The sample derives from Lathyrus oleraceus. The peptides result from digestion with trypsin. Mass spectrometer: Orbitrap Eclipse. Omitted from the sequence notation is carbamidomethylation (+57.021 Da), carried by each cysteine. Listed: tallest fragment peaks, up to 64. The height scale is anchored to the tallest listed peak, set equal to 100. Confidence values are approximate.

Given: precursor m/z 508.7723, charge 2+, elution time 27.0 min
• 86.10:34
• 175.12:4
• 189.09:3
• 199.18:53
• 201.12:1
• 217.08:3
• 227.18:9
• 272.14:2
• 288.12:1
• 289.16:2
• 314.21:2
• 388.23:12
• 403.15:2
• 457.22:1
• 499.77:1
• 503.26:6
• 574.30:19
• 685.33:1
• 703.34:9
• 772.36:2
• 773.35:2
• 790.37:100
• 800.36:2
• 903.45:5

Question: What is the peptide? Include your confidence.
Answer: LISEADVNR [99%]

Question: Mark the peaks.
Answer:
86.10,immonium L/I
175.12,y1
189.09,internal SE-28
199.18,a2
201.12,internal IS
217.08,internal SE
227.18,b2
272.14,y2-17
288.12,internal SEA
289.16,y2
314.21,b3
388.23,y3
403.15,internal SEAD
499.77,precursor-18^2
503.26,y4
574.30,y5
685.33,y6-18
703.34,y6
772.36,y7-18
773.35,y7-17
790.37,y7
903.45,y8

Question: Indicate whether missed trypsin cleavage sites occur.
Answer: It has none.

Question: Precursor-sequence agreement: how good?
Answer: Taking 508.7722 as the calculated m/z, the error equals +0.2 ppm.

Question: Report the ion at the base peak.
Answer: m/z 790.37 is assigned as y7, that is, the last 7 residues (SEADVNR), charge 1+.

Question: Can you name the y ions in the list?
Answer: y1, y2, y3, y4, y5, y6, y7 and y8.